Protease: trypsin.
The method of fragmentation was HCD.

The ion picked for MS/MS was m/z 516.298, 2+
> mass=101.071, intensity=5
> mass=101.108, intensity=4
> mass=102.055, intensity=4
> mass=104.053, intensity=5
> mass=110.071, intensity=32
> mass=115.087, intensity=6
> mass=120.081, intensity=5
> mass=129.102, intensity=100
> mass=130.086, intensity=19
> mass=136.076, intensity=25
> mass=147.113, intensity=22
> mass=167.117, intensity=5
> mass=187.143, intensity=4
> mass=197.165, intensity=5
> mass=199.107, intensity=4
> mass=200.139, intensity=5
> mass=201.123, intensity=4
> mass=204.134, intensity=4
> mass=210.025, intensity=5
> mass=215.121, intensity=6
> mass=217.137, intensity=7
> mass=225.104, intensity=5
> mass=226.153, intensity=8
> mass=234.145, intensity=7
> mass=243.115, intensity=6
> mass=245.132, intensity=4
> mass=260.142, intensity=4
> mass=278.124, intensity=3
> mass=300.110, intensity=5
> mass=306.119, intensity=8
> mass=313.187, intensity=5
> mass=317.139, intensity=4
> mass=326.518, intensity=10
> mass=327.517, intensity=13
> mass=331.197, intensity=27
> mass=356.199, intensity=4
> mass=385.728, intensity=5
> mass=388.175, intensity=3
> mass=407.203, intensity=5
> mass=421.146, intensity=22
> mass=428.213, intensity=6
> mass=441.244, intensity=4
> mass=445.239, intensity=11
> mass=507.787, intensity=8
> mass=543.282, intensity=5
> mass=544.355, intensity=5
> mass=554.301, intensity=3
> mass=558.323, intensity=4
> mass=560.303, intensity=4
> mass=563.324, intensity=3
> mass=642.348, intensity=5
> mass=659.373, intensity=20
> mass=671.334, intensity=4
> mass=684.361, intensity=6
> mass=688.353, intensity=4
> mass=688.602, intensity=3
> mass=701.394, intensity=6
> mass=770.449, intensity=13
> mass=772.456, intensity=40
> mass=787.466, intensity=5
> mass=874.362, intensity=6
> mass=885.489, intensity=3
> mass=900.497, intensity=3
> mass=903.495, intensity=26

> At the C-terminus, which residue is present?
Lysine (K).

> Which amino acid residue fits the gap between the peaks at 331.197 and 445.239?
Difference 114.042, in line with asparagine (N) (residue mass 114.043).

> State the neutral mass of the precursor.
Mass (neutral) 1030.581 Da, computed as (m/z − 1.00728) × 2.

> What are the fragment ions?
147.113 → y1 +K
234.145 → y2 +S
331.197 → y3 +P
445.239 → y4 +N
558.323 → y5 +I
659.373 → y6 +T
772.456 → y7 +L
903.495 → y8 +M
260.142 → b2 +KM
701.394 → b6
885.489 → b8 +PS
129.102 → y1-H2O
130.086 → y1-NH3
313.187 → y3-H2O
428.213 → y4-NH3
642.348 → y6-NH3
243.115 → b2-NH3
356.199 → b3-NH3
101.108 → a1
507.787 → prec-NH3^2
104.053 → imm(M)

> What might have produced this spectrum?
{"KMLTINPSK": "near certain"}

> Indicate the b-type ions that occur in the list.
b2, b6 and b8.

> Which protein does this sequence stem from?
Calcium/calmodulin-dependent protein kinase type II subunit alpha (CAMK2A, Q9UQM7), residues 250 to 258.

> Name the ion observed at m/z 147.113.
At m/z 147.113: y1, corresponding to the last residue (K), charge 1+.

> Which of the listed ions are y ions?
y1, y2, y3, y4, y5, y6, y7 and y8.